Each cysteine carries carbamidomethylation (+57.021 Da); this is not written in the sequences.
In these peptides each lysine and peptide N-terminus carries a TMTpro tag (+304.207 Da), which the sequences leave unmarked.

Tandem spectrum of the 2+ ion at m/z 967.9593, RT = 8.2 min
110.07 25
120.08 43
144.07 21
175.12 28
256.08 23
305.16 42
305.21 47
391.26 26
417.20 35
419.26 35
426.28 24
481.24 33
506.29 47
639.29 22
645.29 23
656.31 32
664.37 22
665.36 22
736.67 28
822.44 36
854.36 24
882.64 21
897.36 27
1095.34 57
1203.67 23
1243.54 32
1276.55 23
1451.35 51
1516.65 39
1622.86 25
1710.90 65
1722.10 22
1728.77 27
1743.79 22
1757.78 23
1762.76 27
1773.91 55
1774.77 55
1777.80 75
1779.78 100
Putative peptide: NSWGTGWGENGYFR
Conf.: highly likely, 90%
Not ruled out: none in contention
Modifications: only the fixed ones
Chemical formula: C82[13C]7H120N22[15N]2O25
Precursor error: +0.4 ppm
Cleavages seen: 5 of 13
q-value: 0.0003
Protein match: Dipeptidyl peptidase 1 (CTSC, P53634)
Position in protein: 427-440
Order not shown by the fragments: G4-E9, N10-F13
Fragment ions:
110.07 25 unknown
120.08 43 imm(F)
144.07 21 unknown
175.12 28 y1
256.08 23 unknown
305.16 42 y2-17
305.21 47 tag ion
391.26 26 a1
417.20 35 unknown
419.26 35 b1
426.28 24 unknown
481.24 33 unknown
506.29 47 b2
639.29 22 y5-17
645.29 23 unknown
656.31 32 y5
664.37 22 a3
665.36 22 unknown
736.67 28 unknown
822.44 36 unknown
854.36 24 unknown
882.64 21 unknown
897.36 27 unknown
1095.34 57 unknown
1203.67 23 unknown
1243.54 32 y11
1276.55 23 unknown
1451.35 51 unknown
1516.65 39 y13
1622.86 25 unknown
1710.90 65 unknown
1722.10 22 unknown
1728.77 27 unknown
1743.79 22 b13-17
1757.78 23 unknown
1762.76 27 unknown
1773.91 55 unknown
1774.77 55 unknown
1777.80 75 unknown
1779.78 100 unknown

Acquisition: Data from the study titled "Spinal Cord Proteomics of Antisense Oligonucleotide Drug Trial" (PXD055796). The sample under study is from Homo sapiens. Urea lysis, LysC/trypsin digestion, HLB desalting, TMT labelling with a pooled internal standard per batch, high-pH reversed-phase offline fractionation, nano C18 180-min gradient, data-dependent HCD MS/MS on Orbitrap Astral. The sample: run type: fraction series; material: spinal cord tissue; extract: high-pH reversed-phase peptide fraction; fraction: 87. Digestion of the proteins employed trypsin. Instrument used: Orbitrap Astral. Fragmentation used: HCD.